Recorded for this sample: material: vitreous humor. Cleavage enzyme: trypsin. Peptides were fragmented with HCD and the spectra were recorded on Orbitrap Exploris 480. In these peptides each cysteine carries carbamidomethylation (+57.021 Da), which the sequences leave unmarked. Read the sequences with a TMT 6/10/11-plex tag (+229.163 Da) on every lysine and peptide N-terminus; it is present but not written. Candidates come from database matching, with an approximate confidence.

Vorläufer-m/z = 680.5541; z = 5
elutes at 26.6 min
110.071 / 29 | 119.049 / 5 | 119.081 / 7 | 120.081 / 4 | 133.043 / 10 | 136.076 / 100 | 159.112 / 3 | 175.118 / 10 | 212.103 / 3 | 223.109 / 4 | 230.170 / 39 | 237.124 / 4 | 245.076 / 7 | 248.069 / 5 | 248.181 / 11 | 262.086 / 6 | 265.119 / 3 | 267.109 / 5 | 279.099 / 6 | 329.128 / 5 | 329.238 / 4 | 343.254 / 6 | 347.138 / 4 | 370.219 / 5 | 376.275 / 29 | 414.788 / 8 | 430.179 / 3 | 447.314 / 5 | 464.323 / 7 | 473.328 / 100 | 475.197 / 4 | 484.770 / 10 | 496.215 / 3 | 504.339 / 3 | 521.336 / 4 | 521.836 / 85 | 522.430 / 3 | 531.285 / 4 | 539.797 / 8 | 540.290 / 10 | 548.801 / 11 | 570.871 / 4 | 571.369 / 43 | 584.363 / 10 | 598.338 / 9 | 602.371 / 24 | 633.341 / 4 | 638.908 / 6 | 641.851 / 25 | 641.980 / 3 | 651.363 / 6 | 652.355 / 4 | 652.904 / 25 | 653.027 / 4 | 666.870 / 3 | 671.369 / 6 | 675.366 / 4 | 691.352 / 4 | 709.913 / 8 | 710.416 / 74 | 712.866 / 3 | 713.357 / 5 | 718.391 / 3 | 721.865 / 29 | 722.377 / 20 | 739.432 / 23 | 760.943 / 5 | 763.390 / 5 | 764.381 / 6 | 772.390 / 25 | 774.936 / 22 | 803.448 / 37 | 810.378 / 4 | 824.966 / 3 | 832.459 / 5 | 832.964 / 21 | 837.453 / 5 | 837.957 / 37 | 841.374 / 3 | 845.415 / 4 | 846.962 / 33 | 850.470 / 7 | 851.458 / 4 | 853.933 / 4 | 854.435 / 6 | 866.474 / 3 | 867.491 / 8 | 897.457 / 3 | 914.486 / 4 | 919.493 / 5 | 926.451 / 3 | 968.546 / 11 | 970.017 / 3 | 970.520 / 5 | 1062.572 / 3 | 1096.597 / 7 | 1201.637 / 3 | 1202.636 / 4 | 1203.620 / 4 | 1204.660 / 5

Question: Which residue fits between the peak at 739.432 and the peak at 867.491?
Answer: Observed 128.059, residue mass 128.059, matched to glutamine (Q).

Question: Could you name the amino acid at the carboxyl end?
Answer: The residue is lysine (K).

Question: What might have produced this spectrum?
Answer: {"IQKVDVYDEGSYTCSVQTQHEPK": "very strong, 99%"}

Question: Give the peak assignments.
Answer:
y(2)+ 473.328
imm(Y) 136.076
b(5)++ 521.836
b(8)++ 710.416
b(6)++ 571.369
intact tag 230.170
b(10)++ 803.448
b(11)-H2O++ 837.957
b(11)++ 846.962
imm(H) 110.071
y(10)++ 721.865
y(1)+ 376.275
b(7)++ 652.904
y(11)++ 772.390
y(9)++ 641.851
y(3)+ 602.371
y(4)+ 739.432
b(9)++ 774.936
y(6)+ 968.546
y(7)++ 548.801
y(7)-NH3++ 540.290
imm(C(cam)) 133.043
y(6)++ 484.770
y(3)-H2O+ 584.363
y(8)++ 598.338
b(3)++ 414.788
y(7)-H2O++ 539.797
y(5)+ 867.491
b(4)++ 464.323
y(5)-NH3+ 850.470
int. DE 245.076
y(7)+ 1096.597
int. TC 262.086
b(1)+ 343.254
int. YD 279.099
int. CS 248.069
y(10)-NH3++ 713.357
y(4)++ 370.219
b(13)-H2O++ iso1 970.520
y(11)-H2O++ 763.390
int. HE 267.109
b(12)-H2O++ 919.493
int. CSV-H2O 329.128
int. YT-CO 237.124
y(9)-NH3++ 633.341
y(12)-NH3++ 845.415
int. CSVQ 475.197
int. CSV 347.138
int. TQHE 496.215
b(13)-H2O++ 970.017
int. YT 265.119
y(10)-H2O++ 712.866

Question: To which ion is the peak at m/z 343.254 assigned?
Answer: m/z 343.254 is b(1)+: the first residue (I), charge 1+.

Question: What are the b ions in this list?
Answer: b1, b3, b4, b5, b6, b7, b8, b9, b10 and b11.

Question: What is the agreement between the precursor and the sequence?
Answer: m/z (calc) = 680.5559; error = -2.7 ppm.